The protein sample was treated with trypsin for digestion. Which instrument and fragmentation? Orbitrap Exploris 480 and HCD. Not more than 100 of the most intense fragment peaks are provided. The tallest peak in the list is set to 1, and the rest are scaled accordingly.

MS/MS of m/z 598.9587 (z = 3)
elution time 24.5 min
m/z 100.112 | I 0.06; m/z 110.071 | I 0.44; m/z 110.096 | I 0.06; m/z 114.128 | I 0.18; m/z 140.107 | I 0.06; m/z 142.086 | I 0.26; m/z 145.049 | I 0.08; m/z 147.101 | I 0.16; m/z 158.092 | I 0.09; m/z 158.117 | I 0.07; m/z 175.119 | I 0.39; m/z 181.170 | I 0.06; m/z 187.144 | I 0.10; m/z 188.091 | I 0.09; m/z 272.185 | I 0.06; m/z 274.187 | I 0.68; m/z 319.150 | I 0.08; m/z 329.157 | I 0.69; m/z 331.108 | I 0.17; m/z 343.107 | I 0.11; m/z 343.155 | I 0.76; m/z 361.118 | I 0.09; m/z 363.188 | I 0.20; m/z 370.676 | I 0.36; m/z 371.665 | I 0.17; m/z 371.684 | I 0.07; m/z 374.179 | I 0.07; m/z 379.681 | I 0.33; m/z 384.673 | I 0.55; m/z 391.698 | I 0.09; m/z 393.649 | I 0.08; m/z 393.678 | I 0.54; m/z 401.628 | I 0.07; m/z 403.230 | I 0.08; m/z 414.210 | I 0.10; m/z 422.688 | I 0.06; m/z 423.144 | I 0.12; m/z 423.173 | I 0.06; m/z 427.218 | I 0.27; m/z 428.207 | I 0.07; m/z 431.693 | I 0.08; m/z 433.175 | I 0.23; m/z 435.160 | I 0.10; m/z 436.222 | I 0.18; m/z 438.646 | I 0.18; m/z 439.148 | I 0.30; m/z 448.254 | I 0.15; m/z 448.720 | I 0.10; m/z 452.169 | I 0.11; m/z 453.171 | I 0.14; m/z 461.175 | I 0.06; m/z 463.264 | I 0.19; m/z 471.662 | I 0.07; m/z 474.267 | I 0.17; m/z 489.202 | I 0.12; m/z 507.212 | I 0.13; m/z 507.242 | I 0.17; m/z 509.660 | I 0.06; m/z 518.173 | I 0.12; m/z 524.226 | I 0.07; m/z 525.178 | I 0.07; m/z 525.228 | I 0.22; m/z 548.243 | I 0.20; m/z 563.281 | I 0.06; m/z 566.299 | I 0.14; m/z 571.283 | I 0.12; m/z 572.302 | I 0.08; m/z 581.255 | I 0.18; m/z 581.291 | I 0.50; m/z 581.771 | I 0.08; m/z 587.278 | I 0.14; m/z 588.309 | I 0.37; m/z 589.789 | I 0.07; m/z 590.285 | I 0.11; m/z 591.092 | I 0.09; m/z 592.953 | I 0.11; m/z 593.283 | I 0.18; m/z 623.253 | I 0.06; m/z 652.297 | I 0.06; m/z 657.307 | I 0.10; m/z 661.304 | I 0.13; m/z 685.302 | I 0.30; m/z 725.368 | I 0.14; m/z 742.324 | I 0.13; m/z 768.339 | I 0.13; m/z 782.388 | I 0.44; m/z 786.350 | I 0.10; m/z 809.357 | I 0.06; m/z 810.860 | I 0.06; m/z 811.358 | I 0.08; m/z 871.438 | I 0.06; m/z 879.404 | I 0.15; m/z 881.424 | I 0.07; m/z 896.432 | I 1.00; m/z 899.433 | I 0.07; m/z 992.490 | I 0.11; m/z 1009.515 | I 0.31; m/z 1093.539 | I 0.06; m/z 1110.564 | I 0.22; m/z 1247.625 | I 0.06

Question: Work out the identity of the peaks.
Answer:
m/z 175.119: y1
m/z 274.187: y2
m/z 403.230: y3
m/z 474.267: y4
m/z 588.309: y5
m/z 725.368: y6
m/z 363.188: y6²⁺
m/z 782.388: y7
m/z 391.698: y7²⁺
m/z 896.432: y8
m/z 448.720: y8²⁺
m/z 1009.515: y9
m/z 1110.564: y10
m/z 1247.625: y11
m/z 548.243: b1
m/z 685.302: b2
m/z 343.155: b2²⁺
m/z 786.350: b3
m/z 393.678: b3²⁺
m/z 899.433: b4
m/z 507.242: b5²⁺
m/z 661.304: b8²⁺
m/z 158.092: y1-NH3
m/z 571.283: y5-NH3
m/z 879.404: y8-NH3
m/z 992.490: y9-NH3
m/z 1093.539: y10-NH3
m/z 768.339: b3-H2O
m/z 384.673: b3-H2O²⁺
m/z 881.424: b4-H2O
m/z 652.297: b8-H2O²⁺
m/z 657.307: a2
m/z 871.438: a4
m/z 566.299: p-H3PO4³⁺
m/z 592.953: p-H2O³⁺
m/z 593.283: p-NH3³⁺
m/z 423.173: internal NGHN
m/z 110.071: imm H

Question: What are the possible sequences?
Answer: [+304.2071]-Y[+79.9663]HTINGHNAEVR, confident, 99%

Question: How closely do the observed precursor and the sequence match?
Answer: The error is +0.4 ppm, given a calculated m/z of 598.9584.

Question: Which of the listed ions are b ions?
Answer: b1, b2, b3, b4, b5 and b8.

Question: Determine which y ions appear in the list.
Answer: y1, y2, y3, y4, y5, y6, y7, y8, y9, y10 and y11.